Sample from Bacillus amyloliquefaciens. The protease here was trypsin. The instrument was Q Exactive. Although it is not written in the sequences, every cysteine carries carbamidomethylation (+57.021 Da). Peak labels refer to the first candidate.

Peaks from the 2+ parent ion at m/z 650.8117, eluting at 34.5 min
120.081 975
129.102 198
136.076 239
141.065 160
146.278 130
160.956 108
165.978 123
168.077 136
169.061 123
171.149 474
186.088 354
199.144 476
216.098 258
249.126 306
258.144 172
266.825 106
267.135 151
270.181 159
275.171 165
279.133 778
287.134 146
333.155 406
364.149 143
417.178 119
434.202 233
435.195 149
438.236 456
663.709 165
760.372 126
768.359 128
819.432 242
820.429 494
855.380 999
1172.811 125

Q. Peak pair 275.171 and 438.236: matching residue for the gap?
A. The gap amounts to 163.065; the matching residue is tyrosine (Y) at residue mass 163.063.

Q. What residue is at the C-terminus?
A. Lysine, written K.

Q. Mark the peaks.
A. 275.171: y2 +QK, 438.236: y3 +Y, 768.359: y6 +NSE, 855.380: y7 +S, 186.088: b2 +QG, 333.155: b3 +F, 129.102: y1-H2O, 258.144: y2-NH3, 168.077: b2-H2O, 169.061: b2-NH3, 120.081: immonium F, 136.076: immonium Y

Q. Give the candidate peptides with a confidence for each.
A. QGFISNSEYQK
Posterior probability: 99%
Also possible: none